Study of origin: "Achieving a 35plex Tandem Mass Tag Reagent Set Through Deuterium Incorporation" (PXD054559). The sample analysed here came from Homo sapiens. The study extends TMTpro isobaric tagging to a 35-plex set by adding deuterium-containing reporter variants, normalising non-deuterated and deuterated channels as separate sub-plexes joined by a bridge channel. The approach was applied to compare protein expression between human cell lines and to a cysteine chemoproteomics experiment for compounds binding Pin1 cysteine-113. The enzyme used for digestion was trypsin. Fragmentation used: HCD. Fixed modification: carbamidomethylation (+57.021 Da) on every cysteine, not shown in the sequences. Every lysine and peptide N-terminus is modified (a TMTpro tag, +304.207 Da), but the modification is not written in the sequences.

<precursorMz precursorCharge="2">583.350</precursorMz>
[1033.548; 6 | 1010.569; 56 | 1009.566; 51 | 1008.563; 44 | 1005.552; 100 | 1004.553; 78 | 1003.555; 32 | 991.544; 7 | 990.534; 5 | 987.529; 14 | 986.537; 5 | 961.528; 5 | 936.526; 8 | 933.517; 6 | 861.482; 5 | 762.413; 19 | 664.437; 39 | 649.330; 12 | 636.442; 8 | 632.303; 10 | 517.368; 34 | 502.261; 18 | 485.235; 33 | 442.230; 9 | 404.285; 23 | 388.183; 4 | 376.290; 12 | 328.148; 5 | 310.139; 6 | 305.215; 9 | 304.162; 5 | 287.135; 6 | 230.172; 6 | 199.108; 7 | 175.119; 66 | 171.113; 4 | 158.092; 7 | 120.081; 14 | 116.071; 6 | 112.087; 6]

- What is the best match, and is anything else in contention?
  VLFPTER (0.98)

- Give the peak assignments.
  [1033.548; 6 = n/a | 1010.569; 56 = n/a | 1009.566; 51 = n/a | 1008.563; 44 = n/a | 1005.552; 100 = n/a | 1004.553; 78 = n/a | 1003.555; 32 = n/a | 991.544; 7 = n/a | 990.534; 5 = n/a | 987.529; 14 = n/a | 986.537; 5 = n/a | 961.528; 5 = n/a | 936.526; 8 = n/a | 933.517; 6 = n/a | 861.482; 5 = n/a | 762.413; 19 = y6 | 664.437; 39 = b3 | 649.330; 12 = y5 | 636.442; 8 = a3 | 632.303; 10 = y5-17 | 517.368; 34 = b2 | 502.261; 18 = y4 | 485.235; 33 = y4-17 | 442.230; 9 = n/a | 404.285; 23 = b1 | 388.183; 4 = y3-17 | 376.290; 12 = a1 | 328.148; 5 = int. PTE | 310.139; 6 = int. PTE-18 | 305.215; 9 = cleaved tag | 304.162; 5 = y2 | 287.135; 6 = y2-17 | 230.172; 6 = n/a | 199.108; 7 = n/a | 175.119; 66 = y1 | 171.113; 4 = n/a | 158.092; 7 = y1-17 | 120.081; 14 = F immonium | 116.071; 6 = n/a | 112.087; 6 = R-17 immonium]

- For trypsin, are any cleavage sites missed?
  Count: 0.